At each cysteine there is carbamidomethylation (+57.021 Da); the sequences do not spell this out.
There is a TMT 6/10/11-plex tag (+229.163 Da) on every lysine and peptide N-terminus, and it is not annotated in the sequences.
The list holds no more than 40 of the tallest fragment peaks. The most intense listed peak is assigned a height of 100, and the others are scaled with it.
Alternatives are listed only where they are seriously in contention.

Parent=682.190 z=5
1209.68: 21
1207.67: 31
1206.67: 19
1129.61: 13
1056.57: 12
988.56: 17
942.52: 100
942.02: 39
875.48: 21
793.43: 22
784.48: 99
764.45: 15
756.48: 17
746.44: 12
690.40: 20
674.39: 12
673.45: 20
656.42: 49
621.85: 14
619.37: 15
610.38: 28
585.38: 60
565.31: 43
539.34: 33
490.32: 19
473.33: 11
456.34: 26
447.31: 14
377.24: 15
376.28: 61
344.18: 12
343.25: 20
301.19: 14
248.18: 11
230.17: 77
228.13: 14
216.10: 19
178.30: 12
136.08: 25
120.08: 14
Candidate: LLEAQIATGGIIDPEESHRLPVEVAYK, probability 0.90
PTMs: only the fixed ones
Formula: C148[13C]8H254N36[15N]2O46
Share of listed intensity explained: 53%
Bond coverage: 10 of 26
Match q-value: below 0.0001
From protein: Plectin (Plec, Q9QXS1)
Organism: Mus musculus
Neutral mass: 3405.914 Da
Ions assigned: {"imm(Y)": 136.08, "internal TGG": 216.10, "internal GGI": 228.13, "whole tag": 230.17, "b1": 343.25, "y1": 376.28, "b2": 456.34, "y2": 539.34, "b3": 585.38, "y3": 610.38, "b4": 656.42, "a5": 756.48, "y11^2+": 764.45, "b5": 784.48, "y14^2+": 942.02}
Apparently also in the isolation window: FLEQQNK/2 at m/z 682.90, with b2 490.32, b3 619.37, y4 746.44, b5 875.48, y6 988.56

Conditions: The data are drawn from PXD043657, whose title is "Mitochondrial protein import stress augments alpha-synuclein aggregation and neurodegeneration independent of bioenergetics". organism=Mus musculus. Recorded for this sample: material: spinal cord, Triton X-100 insoluble fraction; extract: 0.5% Triton X-100 insoluble fraction. Enzymatic digestion was performed using trypsin. Instrument: Orbitrap Fusion Lumos.